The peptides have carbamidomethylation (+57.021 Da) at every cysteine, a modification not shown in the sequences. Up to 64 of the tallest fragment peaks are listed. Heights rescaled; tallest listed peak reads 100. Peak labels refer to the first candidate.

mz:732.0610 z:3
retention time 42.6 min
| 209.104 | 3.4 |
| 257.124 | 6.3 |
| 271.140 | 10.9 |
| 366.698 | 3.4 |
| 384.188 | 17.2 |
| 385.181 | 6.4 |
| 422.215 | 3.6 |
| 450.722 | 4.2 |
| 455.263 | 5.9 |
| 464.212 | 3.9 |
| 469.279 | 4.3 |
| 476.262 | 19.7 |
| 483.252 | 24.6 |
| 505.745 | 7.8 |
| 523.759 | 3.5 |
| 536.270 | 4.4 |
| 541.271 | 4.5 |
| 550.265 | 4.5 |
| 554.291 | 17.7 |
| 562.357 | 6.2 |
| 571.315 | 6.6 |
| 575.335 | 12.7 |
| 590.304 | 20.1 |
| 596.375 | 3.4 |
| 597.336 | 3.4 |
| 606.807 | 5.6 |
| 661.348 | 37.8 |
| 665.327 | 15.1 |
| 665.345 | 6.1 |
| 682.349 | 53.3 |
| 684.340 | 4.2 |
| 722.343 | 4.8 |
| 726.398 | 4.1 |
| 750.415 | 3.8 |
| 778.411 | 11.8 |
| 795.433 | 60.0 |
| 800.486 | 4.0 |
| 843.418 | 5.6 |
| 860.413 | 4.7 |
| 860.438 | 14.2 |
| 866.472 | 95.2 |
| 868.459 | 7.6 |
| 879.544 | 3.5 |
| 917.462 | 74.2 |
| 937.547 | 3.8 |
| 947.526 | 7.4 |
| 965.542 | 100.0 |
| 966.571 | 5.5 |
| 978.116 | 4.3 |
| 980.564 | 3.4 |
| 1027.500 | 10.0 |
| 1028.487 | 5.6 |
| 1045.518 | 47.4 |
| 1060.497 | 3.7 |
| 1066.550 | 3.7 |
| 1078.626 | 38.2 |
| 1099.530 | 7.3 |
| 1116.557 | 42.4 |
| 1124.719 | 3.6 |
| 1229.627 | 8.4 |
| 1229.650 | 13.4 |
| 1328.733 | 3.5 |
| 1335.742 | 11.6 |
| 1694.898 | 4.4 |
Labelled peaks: 476.262 [y4], 590.304 [y5 +N], 661.348 [y6 +A], 366.698 [y7++ +A], 860.438 [y8 +Q], 917.462 [y9 +G], 1045.518 [y10 +Q], 1116.557 [y11 +A], 1229.650 [y12 +L], 1328.733 [y13 +V], 384.188 [b4], 483.252 [b5 +V], 554.291 [b6 +A], 682.349 [b7 +Q], 795.433 [b8 +I], 866.472 [b9 +A], 965.542 [b10 +V], 1078.626 [b11 +L], 843.418 [y8-NH3], 422.215 [y8-NH3++], 450.722 [y9-NH3++], 1028.487 [y10-NH3], 1099.530 [y11-NH3], 550.265 [y11-NH3++], 606.807 [y12-NH3++], 1694.898 [y17-NH3], 665.327 [b7-NH3], 778.411 [b8-NH3], 947.526 [b10-H2O], 455.263 [a5], 937.547 [a10], 726.398 [prec-NH3+++], 257.124 [internal AQG], 271.140 [internal QAA], 385.181 [internal AQGQ]
Putative peptide: PTANVAQIAVLAQGQAANGLMR, 99%
PTMs: none | Calculated monoisotopic mass: 2193.1688 Da | Matched intensity: 84% | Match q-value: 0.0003 | Precursor neutral mass: 2193.161 Da | Residues the ladder does not order: P1-N4, G19-R22

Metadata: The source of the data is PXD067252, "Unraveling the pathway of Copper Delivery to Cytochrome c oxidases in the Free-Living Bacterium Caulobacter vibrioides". The sample originates from Caulobacter vibrioides NA1000. Experimental condition: strain: NA1000; material: whole cells. For digestion, trypsin was used. Instrument used: timsTOF Pro.